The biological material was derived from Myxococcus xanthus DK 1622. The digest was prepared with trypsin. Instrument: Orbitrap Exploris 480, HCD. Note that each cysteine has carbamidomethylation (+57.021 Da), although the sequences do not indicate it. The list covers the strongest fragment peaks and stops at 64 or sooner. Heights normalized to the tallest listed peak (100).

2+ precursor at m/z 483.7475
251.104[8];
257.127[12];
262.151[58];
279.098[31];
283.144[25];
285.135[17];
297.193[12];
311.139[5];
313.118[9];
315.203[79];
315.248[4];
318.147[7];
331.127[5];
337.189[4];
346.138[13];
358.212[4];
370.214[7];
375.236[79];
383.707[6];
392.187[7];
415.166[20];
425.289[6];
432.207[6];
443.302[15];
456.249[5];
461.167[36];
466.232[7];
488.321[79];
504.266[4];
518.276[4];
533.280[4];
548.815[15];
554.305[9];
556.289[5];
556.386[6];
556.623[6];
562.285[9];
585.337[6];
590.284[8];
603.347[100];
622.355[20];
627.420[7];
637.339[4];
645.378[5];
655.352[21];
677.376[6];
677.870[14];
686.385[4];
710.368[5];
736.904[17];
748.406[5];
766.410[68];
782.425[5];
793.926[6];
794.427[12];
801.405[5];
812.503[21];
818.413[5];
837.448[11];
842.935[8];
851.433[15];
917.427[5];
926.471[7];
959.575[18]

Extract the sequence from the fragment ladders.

The precursor's neutral mass is 965.480 Da, given m/z 483.7475 and charge 2+.

The y ions, taken from the C-terminus, build up from water plus a proton (19.018):
y2 262.151: +243.133 = possibly D + K, or R + S (order not shown)
y3 375.236: +113.085 = L/I
y4 488.321: +113.085 = L/I
y5 603.347: +115.026 = D
y6 766.410: +163.063 = Y
y7 837.448: +71.038 = A
Delta mass, final y ion to intact peptide (MH+): 129.04 = E

These steps get as far as EAYDLL{243.133}, leaving the gaps open. Mass does not tell L from I, so L stands for either.

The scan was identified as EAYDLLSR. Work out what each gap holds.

243.133 = SR (calculated 243.133)
Whole peptide: calculated 965.482 Da, measured 965.480.

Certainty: very strong
Identified fragments: 603.347 is y5 | 488.321 is y4 | 375.236 is y3 | 766.410 is y6 | 262.151 is y2 | 461.167 is b4-H2O | 279.098 is YD internal | 346.138 is b3-H2O | 837.448 is y7 | 251.104 is YD-CO internal | 383.707 is y6 2+ | 585.337 is y5-H2O | 748.406 is y6-H2O | 358.212 is y3-NH3